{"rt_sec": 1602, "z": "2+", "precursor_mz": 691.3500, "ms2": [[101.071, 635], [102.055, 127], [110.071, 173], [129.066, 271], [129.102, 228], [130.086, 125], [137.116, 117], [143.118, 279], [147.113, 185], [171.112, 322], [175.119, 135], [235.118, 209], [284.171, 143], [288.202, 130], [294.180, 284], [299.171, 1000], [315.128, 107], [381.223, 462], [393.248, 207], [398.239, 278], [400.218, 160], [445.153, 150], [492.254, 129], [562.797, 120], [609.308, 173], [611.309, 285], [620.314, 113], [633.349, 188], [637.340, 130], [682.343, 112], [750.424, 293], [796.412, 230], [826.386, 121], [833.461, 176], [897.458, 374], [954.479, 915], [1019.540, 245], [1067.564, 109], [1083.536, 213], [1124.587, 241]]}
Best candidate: GAEGLGTYC[Carbamidomethyl]GLRK, 99%
Mass error: +2.5 ppm
Intensity explained: 40%
Bonds covered: 8 of 12
Residues whose order the peaks leave open: G1-A2, C9-R12
Ions assigned:
y1: 147.11
y5: 633.35
y6: 796.41
y7: 897.46
y8: 954.48
y9: 1067.56
y10: 1124.59
y10^2+: 562.80
b2: 129.07
b4: 315.13
y1-H2O: 129.10
y1-NH3: 130.09
a2: 101.07
precursor-H2O^2+: 682.34
Imm-E: 102.06
Probably mixed in: VAQWM[Oxidation]IQQPHK [z=2] - b2 171.11, y2 284.17, b3 299.17, y3 381.22, y5 637.34, y6 750.42, y8 1083.54

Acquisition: Organism: Homo sapiens. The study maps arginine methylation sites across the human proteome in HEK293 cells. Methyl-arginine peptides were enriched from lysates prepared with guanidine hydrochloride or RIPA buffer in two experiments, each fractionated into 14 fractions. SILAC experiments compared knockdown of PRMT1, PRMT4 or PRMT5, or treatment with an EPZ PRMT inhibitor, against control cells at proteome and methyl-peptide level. The enzyme used for digestion was trypsin. Peptide fragmentation: HCD.